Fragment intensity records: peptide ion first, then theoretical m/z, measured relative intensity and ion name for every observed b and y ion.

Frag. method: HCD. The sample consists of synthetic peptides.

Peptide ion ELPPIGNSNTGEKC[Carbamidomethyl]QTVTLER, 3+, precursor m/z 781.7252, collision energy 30
m/z 175.119, intensità 182 "y1+"
m/z 243.134, intensità 182 "b2+"
m/z 417.246, intensità 91 "y3+"
m/z 503.753, intensità 91 "y8++"
m/z 518.293, intensità 272 "y4+"
m/z 567.800, intensità 182 "y9++"
m/z 617.362, intensità 182 "y5+"
m/z 660.832, intensità 91 "y11++"
m/z 669.338, intensità 182 "b13++"
m/z 718.409, intensità 363 "y6+"
m/z 768.378, intensità 45 "y13++"
m/z 811.894, intensità 91 "y14++"
m/z 846.468, intensità 318 "y7+"
m/z 868.915, intensità 91 "y15++"
m/z 897.426, intensità 681 "y16++"
m/z 953.968, intensità 272 "y17++"
m/z 1002.494, intensità 999 "y18++"
m/z 1006.499, intensità 545 "y8+"
m/z 1051.021, intensità 863 "y19++"
m/z 1134.594, intensità 91 "y9+"
m/z 1320.658, intensità 45 "y11+"

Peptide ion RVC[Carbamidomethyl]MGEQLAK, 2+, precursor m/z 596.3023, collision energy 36
m/z 147.113, intensità 360 "y1+"
m/z 218.150, intensità 350 "y2+"
m/z 256.177, intensità 30 "b2+"
m/z 302.638, intensità 60 "b5++"
m/z 331.234, intensità 90 "y3+"
m/z 367.160, intensità 160 "b6++"
m/z 416.207, intensità 120 "b3+"
m/z 431.189, intensità 50 "b7++"
m/z 459.293, intensità 20 "y4+"
m/z 547.248, intensità 230 "b4+"
m/z 604.269, intensità 260 "b5+"
m/z 733.312, intensità 739 "b6+"
m/z 861.371, intensità 999 "b7+"
m/z 974.455, intensità 260 "b8+"
m/z 1045.492, intensità 170 "b9+"

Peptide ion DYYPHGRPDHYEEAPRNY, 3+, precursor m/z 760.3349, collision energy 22
m/z 279.098, intensità 200 "b2+"
m/z 551.241, intensità 200 "b9++"
m/z 919.422, intensità 999 "y15++"

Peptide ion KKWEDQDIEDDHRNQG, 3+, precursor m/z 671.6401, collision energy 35
m/z 129.102, intensità 989 "b2++"
m/z 204.098, intensità 60 "y2+"
m/z 257.197, intensità 280 "b2+"
m/z 306.154, intensità 220 "y5++"
m/z 318.141, intensità 40 "y3+"
m/z 363.668, intensità 180 "y6++"
m/z 421.181, intensità 200 "y7++"
m/z 443.277, intensità 120 "b3+"
m/z 465.719, intensità 330 "b7++"
m/z 474.242, intensità 260 "y4+"
m/z 485.702, intensità 150 "y8++"
m/z 522.261, intensità 80 "b8++"
m/z 542.244, intensità 390 "y9++"
m/z 572.319, intensità 70 "b4+"
m/z 599.758, intensità 110 "y10++"
m/z 611.301, intensità 669 "y5+"
m/z 644.296, intensità 40 "b10++"
m/z 663.787, intensità 150 "y11++"
m/z 687.346, intensità 110 "b5+"
m/z 721.301, intensità 240 "y12++"
m/z 726.328, intensità 220 "y6+"
m/z 770.339, intensità 40 "b12++"
m/z 785.822, intensità 240 "y13++"
m/z 815.405, intensità 60 "b6+"
m/z 841.355, intensità 519 "y7+"
m/z 848.390, intensità 40 "b13++"
m/z 878.862, intensità 999 "y14++"
m/z 905.411, intensità 70 "b14++"
m/z 930.432, intensità 300 "b7+"
m/z 942.909, intensità 390 "y15++"
m/z 970.397, intensità 420 "y8+"
m/z 1043.516, intensità 60 "b8+"
m/z 1083.481, intensità 120 "y9+"
m/z 1198.508, intensità 80 "y10+"
m/z 1287.585, intensità 30 "b10+"

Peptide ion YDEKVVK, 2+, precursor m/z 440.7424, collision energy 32
m/z 147.113, intensità 450 "y1+"
m/z 246.181, intensità 250 "y2+"
m/z 279.098, intensità 290 "b2+"
m/z 301.697, intensità 50 "y5++"
m/z 345.250, intensità 240 "y3+"
m/z 359.211, intensità 150 "y6++"
m/z 408.140, intensità 90 "b3+"
m/z 473.345, intensità 180 "y4+"
m/z 536.235, intensità 80 "b4+"
m/z 602.387, intensità 490 "y5+"
m/z 635.304, intensità 260 "b5+"
m/z 717.414, intensità 999 "y6+"
m/z 734.372, intensità 50 "b6+"

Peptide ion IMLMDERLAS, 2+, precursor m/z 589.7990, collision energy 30
m/z 106.050, intensità 20 "y1+"
m/z 177.087, intensità 30 "y2+"
m/z 245.132, intensità 709 "b2+"
m/z 358.216, intensità 150 "b3+"
m/z 445.217, intensità 30 "b7++"
m/z 446.272, intensità 40 "y4+"
m/z 467.737, intensità 40 "y8++"
m/z 533.257, intensità 20 "y9++"
m/z 575.315, intensità 260 "y5+"
m/z 690.342, intensità 350 "y6+"
m/z 821.382, intensità 539 "y7+"
m/z 889.427, intensità 30 "b7+"
m/z 934.466, intensità 999 "y8+"
m/z 1002.511, intensità 20 "b8+"
m/z 1065.507, intensità 210 "y9+"

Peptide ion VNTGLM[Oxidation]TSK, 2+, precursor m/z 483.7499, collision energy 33
m/z 147.113, intensità 240 "y1+"
m/z 214.119, intensità 629 "b2+"
m/z 234.145, intensità 190 "y2+"
m/z 315.166, intensità 70 "b3+"
m/z 326.670, intensità 20 "y6++"
m/z 335.193, intensità 350 "y3+"
m/z 377.194, intensità 60 "y7++"
m/z 482.228, intensità 410 "y4+"
m/z 595.312, intensità 240 "y5+"
m/z 652.333, intensità 759 "y6+"
m/z 753.381, intensità 999 "y7+"
m/z 867.424, intensità 470 "y8+"

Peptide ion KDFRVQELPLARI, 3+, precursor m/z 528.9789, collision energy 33
m/z 132.102, intensità 20 "y1+"
m/z 244.129, intensità 20 "b2+"
m/z 274.153, intensità 10 "b4++"
m/z 285.192, intensità 270 "y5++"
m/z 323.687, intensità 10 "b5++"
m/z 359.240, intensità 90 "y3+"
m/z 387.716, intensità 40 "b6++"
m/z 452.238, intensità 170 "b7++"
m/z 472.324, intensità 130 "y4+"
m/z 508.780, intensità 110 "b8++"
m/z 557.306, intensità 20 "b9++"
m/z 569.377, intensità 999 "y5+"
m/z 597.870, intensità 30 "y10++"
m/z 671.404, intensità 430 "y11++"
m/z 682.461, intensità 80 "y6+"
m/z 728.917, intensità 739 "y12++"
m/z 774.426, intensità 30 "b6+"
m/z 811.504, intensità 40 "y7+"
m/z 903.468, intensità 90 "b7+"
m/z 939.562, intensità 10 "y8+"
m/z 1016.552, intensità 30 "b8+"
m/z 1038.631, intensità 10 "y9+"

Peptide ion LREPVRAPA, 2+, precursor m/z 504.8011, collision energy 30
m/z 187.108, intensità 999 "y2+"
m/z 258.145, intensità 240 "y3+"
m/z 270.192, intensità 190 "b2+"
m/z 376.232, intensità 739 "b6++"
m/z 399.235, intensità 380 "b3+"
m/z 411.751, intensità 450 "b7++"
m/z 448.259, intensità 270 "y8++"
m/z 460.277, intensità 180 "b8++"
m/z 496.288, intensità 509 "b4+"
m/z 595.356, intensità 240 "b5+"
m/z 610.367, intensità 889 "y6+"
m/z 739.410, intensità 709 "y7+"

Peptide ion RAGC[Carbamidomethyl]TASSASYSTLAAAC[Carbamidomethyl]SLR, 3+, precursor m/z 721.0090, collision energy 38
m/z 175.119, intensità 330 "y1+"
m/z 273.626, intensità 20 "b5++"
m/z 285.167, intensità 20 "b3+"
m/z 288.203, intensità 70 "y2+"
m/z 309.145, intensità 60 "b6++"
m/z 352.661, intensità 40 "b7++"
m/z 375.235, intensità 90 "y3+"
m/z 431.695, intensità 20 "b9++"
m/z 445.198, intensità 40 "b4+"
m/z 475.211, intensità 80 "b10++"
m/z 535.266, intensità 190 "y4+"
m/z 546.245, intensità 120 "b5+"
m/z 600.259, intensità 20 "b12++"
m/z 606.303, intensità 380 "y5+"
m/z 617.282, intensità 200 "b6+"
m/z 677.340, intensità 709 "y6+"
m/z 704.314, intensità 180 "b7+"
m/z 748.377, intensità 999 "y7+"
m/z 791.346, intensità 150 "b8+"
m/z 861.461, intensità 280 "y8+"
m/z 862.384, intensità 230 "b9+"
m/z 949.416, intensità 410 "b10+"
m/z 962.509, intensità 170 "y9+"
m/z 1049.541, intensità 180 "y10+"
m/z 1112.479, intensità 90 "b11+"
m/z 1199.511, intensità 20 "b12+"
m/z 1212.604, intensità 40 "y11+"
m/z 1299.636, intensità 30 "y12+"
m/z 1300.559, intensità 50 "b13+"